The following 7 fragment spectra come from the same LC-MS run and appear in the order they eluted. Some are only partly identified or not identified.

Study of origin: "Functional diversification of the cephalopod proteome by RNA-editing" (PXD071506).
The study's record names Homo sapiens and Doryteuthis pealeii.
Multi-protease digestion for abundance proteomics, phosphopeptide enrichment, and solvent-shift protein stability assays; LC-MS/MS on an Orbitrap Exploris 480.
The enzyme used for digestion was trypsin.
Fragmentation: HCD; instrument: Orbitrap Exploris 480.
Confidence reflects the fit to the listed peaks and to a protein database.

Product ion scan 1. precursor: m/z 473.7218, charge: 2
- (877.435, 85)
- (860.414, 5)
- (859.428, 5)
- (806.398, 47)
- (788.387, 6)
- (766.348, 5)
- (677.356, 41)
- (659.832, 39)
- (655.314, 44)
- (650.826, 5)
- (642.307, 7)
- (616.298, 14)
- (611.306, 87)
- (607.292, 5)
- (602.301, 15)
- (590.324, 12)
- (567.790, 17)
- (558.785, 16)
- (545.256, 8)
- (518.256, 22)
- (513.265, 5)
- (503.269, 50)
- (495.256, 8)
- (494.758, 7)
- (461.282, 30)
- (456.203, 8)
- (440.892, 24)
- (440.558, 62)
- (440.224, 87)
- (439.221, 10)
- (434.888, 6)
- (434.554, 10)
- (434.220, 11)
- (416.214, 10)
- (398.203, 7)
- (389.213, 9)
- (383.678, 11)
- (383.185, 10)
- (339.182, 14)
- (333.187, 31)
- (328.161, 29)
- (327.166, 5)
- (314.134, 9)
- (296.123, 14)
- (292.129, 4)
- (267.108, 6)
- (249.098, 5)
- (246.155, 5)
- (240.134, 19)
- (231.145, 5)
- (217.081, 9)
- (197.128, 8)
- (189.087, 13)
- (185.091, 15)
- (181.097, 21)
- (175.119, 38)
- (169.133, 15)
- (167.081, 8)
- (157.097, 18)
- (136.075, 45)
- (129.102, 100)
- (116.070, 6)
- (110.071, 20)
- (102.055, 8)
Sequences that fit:
#1 YQHEVDR, 0.55
Peaks accounted for:
- (877.435, 85) "?"
- (860.414, 5) "?"
- (859.428, 5) "?"
- (806.398, 47) "?"
- (788.387, 6) "?"
- (766.348, 5) "y6-17"
- (677.356, 41) "?"
- (659.832, 39) "?"
- (655.314, 44) "y5"
- (650.826, 5) "?"
- (642.307, 7) "?"
- (616.298, 14) "?"
- (611.306, 87) "?"
- (607.292, 5) "?"
- (602.301, 15) "?"
- (590.324, 12) "?"
- (567.790, 17) "?"
- (558.785, 16) "?"
- (545.256, 8) "?"
- (518.256, 22) "y4"
- (513.265, 5) "?"
- (503.269, 50) "?"
- (495.256, 8) "?"
- (494.758, 7) "?"
- (461.282, 30) "?"
- (456.203, 8) "?"
- (440.892, 24) "?"
- (440.558, 62) "?"
- (440.224, 87) "?"
- (439.221, 10) "?"
- (434.888, 6) "?"
- (434.554, 10) "?"
- (434.220, 11) "?"
- (416.214, 10) "?"
- (398.203, 7) "?"
- (389.213, 9) "y3"
- (383.678, 11) "y6-17^2+"
- (383.185, 10) "y6-18^2+"
- (339.182, 14) "?"
- (333.187, 31) "?"
- (328.161, 29) "y5^2+"
- (327.166, 5) "?"
- (314.134, 9) "?"
- (296.123, 14) "?"
- (292.129, 4) "b2"
- (267.108, 6) "?"
- (249.098, 5) "?"
- (246.155, 5) "?"
- (240.134, 19) "?"
- (231.145, 5) "?"
- (217.081, 9) "?"
- (197.128, 8) "?"
- (189.087, 13) "?"
- (185.091, 15) "?"
- (181.097, 21) "?"
- (175.119, 38) "y1"
- (169.133, 15) "?"
- (167.081, 8) "?"
- (157.097, 18) "?"
- (136.075, 45) "immonium Y"
- (129.102, 100) "?"
- (116.070, 6) "?"
- (110.071, 20) "immonium H"
- (102.055, 8) "immonium E"

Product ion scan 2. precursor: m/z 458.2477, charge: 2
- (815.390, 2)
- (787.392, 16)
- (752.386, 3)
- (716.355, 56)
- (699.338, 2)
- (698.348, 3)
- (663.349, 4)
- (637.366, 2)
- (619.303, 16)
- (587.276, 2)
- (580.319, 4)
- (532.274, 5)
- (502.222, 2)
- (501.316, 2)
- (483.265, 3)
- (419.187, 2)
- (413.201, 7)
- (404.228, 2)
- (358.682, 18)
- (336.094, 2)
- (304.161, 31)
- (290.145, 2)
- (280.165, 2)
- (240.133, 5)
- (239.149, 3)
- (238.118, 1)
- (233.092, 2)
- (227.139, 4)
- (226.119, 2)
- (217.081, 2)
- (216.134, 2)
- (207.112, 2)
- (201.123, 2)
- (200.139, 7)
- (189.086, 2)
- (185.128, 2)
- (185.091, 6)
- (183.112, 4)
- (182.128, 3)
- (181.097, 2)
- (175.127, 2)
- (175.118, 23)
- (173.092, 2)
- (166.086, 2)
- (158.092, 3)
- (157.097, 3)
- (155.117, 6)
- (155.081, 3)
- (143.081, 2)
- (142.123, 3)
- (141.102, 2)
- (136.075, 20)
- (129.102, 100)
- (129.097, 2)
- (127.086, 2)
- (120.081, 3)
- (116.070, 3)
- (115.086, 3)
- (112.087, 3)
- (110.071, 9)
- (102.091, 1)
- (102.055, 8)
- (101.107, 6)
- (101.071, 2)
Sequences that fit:
#1 KAPSLDER, 0.99
Peaks accounted for:
- (815.390, 2) "?"
- (787.392, 16) "y7"
- (752.386, 3) "?"
- (716.355, 56) "y6"
- (699.338, 2) "?"
- (698.348, 3) "y6-18"
- (663.349, 4) "?"
- (637.366, 2) "?"
- (619.303, 16) "y5"
- (587.276, 2) "?"
- (580.319, 4) "?"
- (532.274, 5) "y4"
- (502.222, 2) "?"
- (501.316, 2) "?"
- (483.265, 3) "?"
- (419.187, 2) "y3"
- (413.201, 7) "int PSLD"
- (404.228, 2) "?"
- (358.682, 18) "y6^2+"
- (336.094, 2) "?"
- (304.161, 31) "y2"
- (290.145, 2) "?"
- (280.165, 2) "b3-17"
- (240.133, 5) "?"
- (239.149, 3) "?"
- (238.118, 1) "?"
- (233.092, 2) "?"
- (227.139, 4) "?"
- (226.119, 2) "?"
- (217.081, 2) "?"
- (216.134, 2) "?"
- (207.112, 2) "?"
- (201.123, 2) "int SL"
- (200.139, 7) "b2"
- (189.086, 2) "?"
- (185.128, 2) "?"
- (185.091, 6) "int PS"
- (183.112, 4) "b2-17"
- (182.128, 3) "b2-18"
- (181.097, 2) "?"
- (175.127, 2) "?"
- (175.118, 23) "y1"
- (173.092, 2) "?"
- (166.086, 2) "?"
- (158.092, 3) "y1-17"
- (157.097, 3) "int PS-28"
- (155.117, 6) "?"
- (155.081, 3) "?"
- (143.081, 2) "?"
- (142.123, 3) "?"
- (141.102, 2) "?"
- (136.075, 20) "?"
- (129.102, 100) "?"
- (129.097, 2) "?"
- (127.086, 2) "?"
- (120.081, 3) "?"
- (116.070, 3) "?"
- (115.086, 3) "?"
- (112.087, 3) "immonium R-17"
- (110.071, 9) "?"
- (102.091, 1) "?"
- (102.055, 8) "immonium E"
- (101.107, 6) "a1"
- (101.071, 2) "?"

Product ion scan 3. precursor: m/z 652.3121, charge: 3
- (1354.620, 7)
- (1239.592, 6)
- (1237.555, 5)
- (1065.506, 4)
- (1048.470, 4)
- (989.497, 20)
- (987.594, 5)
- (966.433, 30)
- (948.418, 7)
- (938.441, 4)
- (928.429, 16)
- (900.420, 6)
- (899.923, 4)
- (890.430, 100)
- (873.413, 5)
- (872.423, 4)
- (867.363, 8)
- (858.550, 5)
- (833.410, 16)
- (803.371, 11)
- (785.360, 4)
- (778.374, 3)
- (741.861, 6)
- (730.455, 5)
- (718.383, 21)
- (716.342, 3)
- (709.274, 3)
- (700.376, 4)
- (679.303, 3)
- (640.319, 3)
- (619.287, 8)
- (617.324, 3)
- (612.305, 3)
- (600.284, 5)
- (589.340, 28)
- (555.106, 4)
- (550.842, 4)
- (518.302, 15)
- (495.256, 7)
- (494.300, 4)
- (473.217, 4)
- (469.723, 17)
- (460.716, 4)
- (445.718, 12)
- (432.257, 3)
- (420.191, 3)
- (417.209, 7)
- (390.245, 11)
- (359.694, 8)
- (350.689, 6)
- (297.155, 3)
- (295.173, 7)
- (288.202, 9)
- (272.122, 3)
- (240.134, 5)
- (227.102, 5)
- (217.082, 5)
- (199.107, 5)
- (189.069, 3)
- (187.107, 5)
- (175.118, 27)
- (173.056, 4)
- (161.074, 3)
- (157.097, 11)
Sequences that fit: no confident match

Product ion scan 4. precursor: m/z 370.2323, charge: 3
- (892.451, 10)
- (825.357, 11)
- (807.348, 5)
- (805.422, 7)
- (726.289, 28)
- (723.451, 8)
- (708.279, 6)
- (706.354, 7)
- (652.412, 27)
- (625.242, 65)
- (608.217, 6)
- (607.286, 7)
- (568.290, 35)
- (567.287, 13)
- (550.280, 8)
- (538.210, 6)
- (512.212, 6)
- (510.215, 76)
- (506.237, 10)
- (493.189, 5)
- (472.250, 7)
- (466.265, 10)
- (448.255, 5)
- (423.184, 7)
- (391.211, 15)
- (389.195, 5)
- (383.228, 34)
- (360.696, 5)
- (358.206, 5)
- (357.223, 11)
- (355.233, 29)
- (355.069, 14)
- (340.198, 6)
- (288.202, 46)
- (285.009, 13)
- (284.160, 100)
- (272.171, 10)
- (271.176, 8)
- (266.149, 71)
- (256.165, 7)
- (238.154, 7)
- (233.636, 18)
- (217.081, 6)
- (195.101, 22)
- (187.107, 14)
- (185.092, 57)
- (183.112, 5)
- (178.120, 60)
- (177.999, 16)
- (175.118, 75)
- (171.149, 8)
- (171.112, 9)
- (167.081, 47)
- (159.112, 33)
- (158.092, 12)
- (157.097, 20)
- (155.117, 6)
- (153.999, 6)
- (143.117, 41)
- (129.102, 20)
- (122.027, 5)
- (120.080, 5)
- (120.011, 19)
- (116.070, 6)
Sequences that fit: not identified

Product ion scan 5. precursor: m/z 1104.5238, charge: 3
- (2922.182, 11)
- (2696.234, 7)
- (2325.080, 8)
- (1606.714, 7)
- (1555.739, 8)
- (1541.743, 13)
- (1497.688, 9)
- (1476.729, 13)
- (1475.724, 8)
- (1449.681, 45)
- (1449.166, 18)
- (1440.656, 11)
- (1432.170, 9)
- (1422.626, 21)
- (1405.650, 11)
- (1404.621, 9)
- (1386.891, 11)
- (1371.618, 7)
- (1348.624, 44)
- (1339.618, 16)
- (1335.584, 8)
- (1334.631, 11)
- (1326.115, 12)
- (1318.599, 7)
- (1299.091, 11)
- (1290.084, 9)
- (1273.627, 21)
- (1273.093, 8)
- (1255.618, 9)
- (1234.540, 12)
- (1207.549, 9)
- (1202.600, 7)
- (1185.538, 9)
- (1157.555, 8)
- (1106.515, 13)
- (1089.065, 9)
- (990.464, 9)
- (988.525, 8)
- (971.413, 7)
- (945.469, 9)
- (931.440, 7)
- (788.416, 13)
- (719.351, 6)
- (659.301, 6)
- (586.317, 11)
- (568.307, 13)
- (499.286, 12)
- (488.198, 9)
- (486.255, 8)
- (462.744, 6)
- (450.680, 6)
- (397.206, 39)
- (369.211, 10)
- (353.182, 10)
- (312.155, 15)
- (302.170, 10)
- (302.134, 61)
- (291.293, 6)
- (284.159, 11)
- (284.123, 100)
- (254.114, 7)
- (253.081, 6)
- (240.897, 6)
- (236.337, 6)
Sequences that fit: none found

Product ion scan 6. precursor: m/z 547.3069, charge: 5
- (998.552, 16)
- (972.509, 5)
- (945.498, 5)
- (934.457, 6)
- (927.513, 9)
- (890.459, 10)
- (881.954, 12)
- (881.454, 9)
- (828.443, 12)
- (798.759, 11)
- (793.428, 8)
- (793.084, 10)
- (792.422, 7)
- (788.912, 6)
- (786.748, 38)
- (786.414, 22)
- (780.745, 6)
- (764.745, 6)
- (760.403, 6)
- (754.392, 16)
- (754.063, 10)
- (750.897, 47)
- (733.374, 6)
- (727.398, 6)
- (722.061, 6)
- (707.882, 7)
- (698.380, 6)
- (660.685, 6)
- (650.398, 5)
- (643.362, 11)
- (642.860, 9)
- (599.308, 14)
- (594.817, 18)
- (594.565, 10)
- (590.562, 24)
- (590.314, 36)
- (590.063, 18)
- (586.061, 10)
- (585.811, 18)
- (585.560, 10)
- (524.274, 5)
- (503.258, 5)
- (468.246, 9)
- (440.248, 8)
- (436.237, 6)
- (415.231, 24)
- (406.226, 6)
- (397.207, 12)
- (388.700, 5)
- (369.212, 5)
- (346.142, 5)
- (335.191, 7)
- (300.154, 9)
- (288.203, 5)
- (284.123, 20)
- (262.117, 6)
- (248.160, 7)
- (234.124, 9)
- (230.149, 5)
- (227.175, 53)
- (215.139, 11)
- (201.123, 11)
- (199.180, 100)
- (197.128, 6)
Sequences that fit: unknown

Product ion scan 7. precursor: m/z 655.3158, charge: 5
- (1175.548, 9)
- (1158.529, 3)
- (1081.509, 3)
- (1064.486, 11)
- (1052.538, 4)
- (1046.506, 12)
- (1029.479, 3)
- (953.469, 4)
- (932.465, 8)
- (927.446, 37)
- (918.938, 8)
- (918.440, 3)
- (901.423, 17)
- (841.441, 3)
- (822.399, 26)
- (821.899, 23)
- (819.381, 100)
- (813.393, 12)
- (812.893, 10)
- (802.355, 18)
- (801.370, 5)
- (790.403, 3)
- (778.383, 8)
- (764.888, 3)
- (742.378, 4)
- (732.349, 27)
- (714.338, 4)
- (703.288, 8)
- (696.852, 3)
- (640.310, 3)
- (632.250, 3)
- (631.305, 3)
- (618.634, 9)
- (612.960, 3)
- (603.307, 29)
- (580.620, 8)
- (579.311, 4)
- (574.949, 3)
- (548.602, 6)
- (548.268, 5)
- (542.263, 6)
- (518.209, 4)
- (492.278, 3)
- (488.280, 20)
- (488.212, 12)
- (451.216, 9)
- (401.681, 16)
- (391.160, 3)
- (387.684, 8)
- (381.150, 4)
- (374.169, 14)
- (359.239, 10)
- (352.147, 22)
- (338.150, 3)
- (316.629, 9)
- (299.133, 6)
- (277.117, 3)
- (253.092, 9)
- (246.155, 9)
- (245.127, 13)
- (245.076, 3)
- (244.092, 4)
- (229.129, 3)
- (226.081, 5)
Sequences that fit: unassigned